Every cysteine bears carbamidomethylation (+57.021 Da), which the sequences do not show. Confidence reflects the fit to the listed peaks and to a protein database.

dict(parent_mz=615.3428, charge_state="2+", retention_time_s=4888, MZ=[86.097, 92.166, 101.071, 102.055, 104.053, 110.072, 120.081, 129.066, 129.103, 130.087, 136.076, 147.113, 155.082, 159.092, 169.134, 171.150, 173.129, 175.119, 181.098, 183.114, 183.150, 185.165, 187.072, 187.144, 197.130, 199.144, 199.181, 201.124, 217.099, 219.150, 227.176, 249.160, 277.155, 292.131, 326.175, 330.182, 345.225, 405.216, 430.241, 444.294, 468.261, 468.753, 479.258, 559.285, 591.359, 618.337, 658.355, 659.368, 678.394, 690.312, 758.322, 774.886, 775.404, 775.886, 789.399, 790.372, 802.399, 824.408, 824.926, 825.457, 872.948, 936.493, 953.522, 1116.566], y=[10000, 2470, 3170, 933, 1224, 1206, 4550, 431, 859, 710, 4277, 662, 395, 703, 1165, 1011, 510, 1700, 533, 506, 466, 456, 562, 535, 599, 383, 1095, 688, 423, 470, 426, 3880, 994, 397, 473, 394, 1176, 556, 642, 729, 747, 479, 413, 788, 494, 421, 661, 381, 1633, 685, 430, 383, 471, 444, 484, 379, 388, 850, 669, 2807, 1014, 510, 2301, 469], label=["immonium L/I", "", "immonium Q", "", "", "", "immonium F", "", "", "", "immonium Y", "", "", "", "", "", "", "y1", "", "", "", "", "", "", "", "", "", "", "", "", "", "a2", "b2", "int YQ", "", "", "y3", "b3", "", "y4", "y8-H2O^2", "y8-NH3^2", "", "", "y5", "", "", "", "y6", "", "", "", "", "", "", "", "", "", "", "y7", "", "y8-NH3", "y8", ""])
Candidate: LYQFSFVGLR
How sure: high, 99%
Monoisotopic mass: 1228.6604 Da
Bonds covered: 7 of 9
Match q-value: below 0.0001
Protein: Gamma-aminobutyric acid receptor subunit gamma-2 (Gabrg2, P22723)
Organism: Mus musculus
Neutral mass: 1228.671 Da
Probably co-isolated: VPVFRPMDLMVEASPR (3+, m/z 615.33): b2 197.130, y4 430.241, y5 559.285, y6 658.355, y7 789.399

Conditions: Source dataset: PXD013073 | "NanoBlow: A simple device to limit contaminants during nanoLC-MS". This sample is of Mus musculus origin. Experimental condition: material: brain tryptic digest; dose: 100 ng peptide injected. Peptides were generated by digestion with trypsin. Note that the data were acquired on Q Exactive with HCD fragmentation.